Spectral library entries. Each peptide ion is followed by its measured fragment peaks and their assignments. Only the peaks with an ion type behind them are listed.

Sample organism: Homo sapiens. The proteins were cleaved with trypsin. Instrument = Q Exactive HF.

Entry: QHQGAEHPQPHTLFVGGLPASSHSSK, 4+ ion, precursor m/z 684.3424
110.071 24 H immonium
120.081 23 F immonium
129.102 17 y1-18
130.086 5 y1-17
141.102 9 int(PA-28)
147.113 11 y1
169.098 8 int(PA)
234.145 7 y2
248.115 7 b2-18
249.098 15 b2-17
266.125 8 b2
391.694 6 y8-18(2+)
400.699 62 y8(2+)
450.208 6 b12(3+)
458.238 8 y4
480.220 5 int(PASSH)
527.265 5 y5-18
545.265 7 y5
567.249 5 int(PASSHS)
614.289 6 y6-18
615.286 7 b11-18(2+)
615.779 7 b11-17(2+)
632.303 18 y6
633.284 6 b6-18
634.264 5 b6-17
665.809 8 b12-18(2+)
666.309 25 b12-17(2+)
674.812 6 b12(2+)
703.338 20 y7
722.349 11 b13-18(2+)
722.845 20 b13-17(2+)
731.350 8 b13(2+)
770.341 5 b7-18
771.315 9 b7-17
782.380 16 y8-18
783.370 9 y8-17
795.880 8 b14-18(2+)
796.377 16 b14-17(2+)
800.391 100 y8
804.886 7 b14(2+)
845.909 6 b15-17(2+)
869.447 5 y25(3+)
874.418 7 b16-17(2+)
902.443 11 b17-18(2+)
902.934 22 b17-17(2+)
911.445 10 b17(2+)
996.434 8 b9-17
1027.518 22 y11
1126.592 5 y12
Confidence: very strong

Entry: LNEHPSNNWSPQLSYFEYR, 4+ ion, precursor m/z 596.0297
110.071 28 H immonium
120.081 47 F immonium
136.076 76 Y immonium
158.093 9 y1-17
159.092 61 W immonium
173.129 7 int(LS-28)
175.119 36 y1
183.113 10 int(LS-18)
185.092 10 int(PS)
198.124 17 int(PQ-28)
200.140 13 a2
201.124 9 int(LS)
223.108 22 int(SY-28)
226.119 79 int(PQ)
228.135 12 b2
251.104 7 int(SY)
267.110 6 int(EH)
277.120 5 int(FE)
313.151 9 int(SPQ)
321.156 12 y2-17
338.183 50 y2
339.204 11 int(PQL)
381.154 5 int(NEH)
413.179 5 int(PSNN)
426.235 7 int(SPQL)
449.215 6 y3-18
453.707 5 b8(2+)
466.244 11 a4
467.226 31 y3
494.237 24 b4
546.746 8 b9(2+)
581.753 9 b10-17(2+)
590.260 9 b10(2+)
592.792 6 y9-18(2+)
593.288 15 y9-17(2+)
601.794 11 y9(2+)
614.294 70 y4
638.792 4 b11(2+)
694.310 12 b12-17(2+)
777.356 62 y5
792.363 11 b7
864.389 100 y6
878.411 8 a8
889.383 5 b8-17
906.408 34 b8
959.460 5 y7-18
977.475 62 y7
1088.501 12 y8-17
1092.488 12 b9
1105.536 10 y8
1161.507 17 b10-18
1179.515 28 b10
1202.588 29 y9
Confidence: very strong

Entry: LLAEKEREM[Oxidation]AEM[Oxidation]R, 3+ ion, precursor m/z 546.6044
112.087 2 R-17 immonium
158.093 2 y1-17
175.119 13 y1
199.181 67 a2
227.176 23 b2
258.157 12 y2-64
298.214 3 b3
314.172 1 int(LAE)
322.155 7 y2
445.712 4 y7-64(2+)
458.237 2 y4-64
471.215 8 y11(3+)
477.710 2 y7(2+)
508.911 9 y12(3+)
525.274 8 parent-64(3+)
574.282 18 y9-64(2+)
606.281 11 y9(2+)
638.803 22 y10-64(2+)
662.284 2 y10-17(2+)
670.803 12 y10(2+)
674.322 100 y11-64(2+)
697.314 2 y11-18(2+)
697.811 4 y11-17(2+)
706.321 42 y11(2+)
730.864 25 y12-64(2+)
762.863 9 y12(2+)
Confidence: very strong

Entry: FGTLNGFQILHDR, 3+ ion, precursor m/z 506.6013
110.071 7 H immonium
112.087 1 R-17 immonium
120.081 100 F immonium
141.067 1 int(GT-18)
158.094 1 y1-17
159.077 2 int(GT)
172.073 3 int(NG)
175.120 19 y1
177.103 10 a2
187.145 11 int(TL-28)
197.129 3 int(TL-18)
200.139 1 int(LN-28)
205.098 11 b2
214.106 2 y3(2+)
215.140 4 int(TL)
228.135 4 int(LN)
251.151 2 int(LH)
276.134 1 int(FQ)
288.135 3 b3-18
290.150 4 y2
306.147 4 b3
319.142 3 int(NGF)
333.159 2 int(GFQ)
382.215 3 y6-18(2+)
382.709 3 y6-17(2+)
410.179 2 y3-17
427.206 16 y3
464.750 2 y7(2+)
493.266 3 y8(2+)
523.267 2 y4-17
533.273 2 b5
540.290 19 y4
541.774 3 y9-17(2+)
550.286 6 y9(2+)
572.288 3 b6-18
606.833 2 y10(2+)
653.375 16 y5
677.350 1 y12-17(2+)
719.360 1 b7-18
764.409 4 y6-17
781.432 14 y6
928.505 3 y7
968.495 1 y8-17
985.525 9 y8
1099.570 9 y9
Confidence: very strong